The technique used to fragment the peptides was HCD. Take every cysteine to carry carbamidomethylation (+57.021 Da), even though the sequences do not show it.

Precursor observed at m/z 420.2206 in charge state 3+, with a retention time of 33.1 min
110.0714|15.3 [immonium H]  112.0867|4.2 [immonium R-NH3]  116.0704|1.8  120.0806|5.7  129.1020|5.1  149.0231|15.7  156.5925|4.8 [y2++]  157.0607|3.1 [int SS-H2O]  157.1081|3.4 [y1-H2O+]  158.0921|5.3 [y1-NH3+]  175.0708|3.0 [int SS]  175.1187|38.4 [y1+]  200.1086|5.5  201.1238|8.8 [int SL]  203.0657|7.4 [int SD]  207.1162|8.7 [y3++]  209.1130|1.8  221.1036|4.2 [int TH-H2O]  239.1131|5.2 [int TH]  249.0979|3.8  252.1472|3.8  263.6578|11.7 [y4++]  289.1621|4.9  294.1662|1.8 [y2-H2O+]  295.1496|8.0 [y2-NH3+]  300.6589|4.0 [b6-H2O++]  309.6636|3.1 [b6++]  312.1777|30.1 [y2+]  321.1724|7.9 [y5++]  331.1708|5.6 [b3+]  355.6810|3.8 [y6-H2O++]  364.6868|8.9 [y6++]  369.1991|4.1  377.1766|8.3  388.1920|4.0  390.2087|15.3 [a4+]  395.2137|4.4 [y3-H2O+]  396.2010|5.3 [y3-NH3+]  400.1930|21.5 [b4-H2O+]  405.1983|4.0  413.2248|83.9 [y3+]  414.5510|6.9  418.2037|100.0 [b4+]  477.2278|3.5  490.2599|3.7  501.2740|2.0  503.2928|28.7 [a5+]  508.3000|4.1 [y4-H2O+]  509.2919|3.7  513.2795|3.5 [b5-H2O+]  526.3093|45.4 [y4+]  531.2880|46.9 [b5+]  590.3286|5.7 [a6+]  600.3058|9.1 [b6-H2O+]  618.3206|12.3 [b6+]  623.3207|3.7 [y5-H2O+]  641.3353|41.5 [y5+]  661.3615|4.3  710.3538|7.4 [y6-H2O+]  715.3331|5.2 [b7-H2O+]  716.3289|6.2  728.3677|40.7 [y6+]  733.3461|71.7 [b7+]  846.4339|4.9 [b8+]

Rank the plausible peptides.
RSSSLSDLTHR
P(correct): 99%
Alternative assignments: nothing close

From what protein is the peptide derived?
Early estrogen-induced gene 1 protein (EEIG1, Q5T9C2), residues 248 to 258.

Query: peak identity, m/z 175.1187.
The identity of the m/z 175.1187 peak is y1+: the last residue (R), charge 1+.

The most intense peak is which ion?
m/z: 418.2037 | Ion: b4+ | Description: the first 4 residues (RSSS), charge 1+